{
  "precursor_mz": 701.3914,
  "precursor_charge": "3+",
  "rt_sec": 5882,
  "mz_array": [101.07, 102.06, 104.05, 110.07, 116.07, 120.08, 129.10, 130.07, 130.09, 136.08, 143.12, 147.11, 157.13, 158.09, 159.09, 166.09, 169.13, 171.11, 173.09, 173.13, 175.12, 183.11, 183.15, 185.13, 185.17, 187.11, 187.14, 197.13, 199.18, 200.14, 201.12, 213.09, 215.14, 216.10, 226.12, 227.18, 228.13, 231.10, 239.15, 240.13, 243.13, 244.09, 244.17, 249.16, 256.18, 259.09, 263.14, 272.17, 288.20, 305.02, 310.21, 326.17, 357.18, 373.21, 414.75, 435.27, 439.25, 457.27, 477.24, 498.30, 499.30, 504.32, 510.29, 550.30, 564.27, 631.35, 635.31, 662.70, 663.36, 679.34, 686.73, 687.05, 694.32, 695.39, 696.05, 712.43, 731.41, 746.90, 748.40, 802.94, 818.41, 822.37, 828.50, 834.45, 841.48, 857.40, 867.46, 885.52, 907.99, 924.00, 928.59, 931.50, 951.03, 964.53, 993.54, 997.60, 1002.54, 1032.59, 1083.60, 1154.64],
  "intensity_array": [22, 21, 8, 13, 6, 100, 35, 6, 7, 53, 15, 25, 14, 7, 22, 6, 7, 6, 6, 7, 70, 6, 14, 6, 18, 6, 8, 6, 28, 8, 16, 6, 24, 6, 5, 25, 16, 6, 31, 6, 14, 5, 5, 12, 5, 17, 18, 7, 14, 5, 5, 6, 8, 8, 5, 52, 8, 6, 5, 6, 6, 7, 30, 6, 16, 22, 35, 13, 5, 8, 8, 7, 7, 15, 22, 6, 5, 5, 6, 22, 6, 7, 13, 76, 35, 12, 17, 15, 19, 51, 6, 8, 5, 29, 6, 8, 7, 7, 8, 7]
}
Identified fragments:
mz,ion
175.12,y1
288.20,y2
435.27,y3
550.30,y4
679.34,y5
510.29,y8^2
631.35,y10^2
802.94,y13^2
867.46,y14^2
924.00,y15^2
256.18,b2
498.30,b4
841.48,b7
1083.60,b9
1154.64,b10
834.45,b14^2
907.99,b15^2
964.53,b16^2
158.09,y1-NH3
818.41,y6-NH3
931.50,y7-NH3
1002.54,y8-NH3
993.54,y16-NH3^2
239.15,b2-NH3
695.39,precursor-H2O^3
157.13,internal-AI-CO
185.13,internal-AI
187.14,internal-LT-CO
197.13,internal-LT-H2O
213.09,internal-TE-H2O
215.14,internal-LT
231.10,internal-TE
243.13,internal-LE
457.27,internal-LELT
102.06,Imm-E
120.08,Imm-F
Proposed sequence: VRLELTELEAIREDFLR, 99%
Elemental formula: C93H156N26O29
Calculated mass: 2101.1532 Da
Precursor error: -0.4 ppm
Bond coverage: 11 of 16
Protein's organism: Homo sapiens
Measured neutral mass: 2101.152 Da
Residues the ladder does not order: V1-R2, L5-E7, L8-E9, I11-R12

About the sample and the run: Sample origin: Homo sapiens. The sample: material: kidney tissue; method: LC-MS/MS, Q Exactive HF. For digestion, trypsin was used. Ions fragmented via HCD.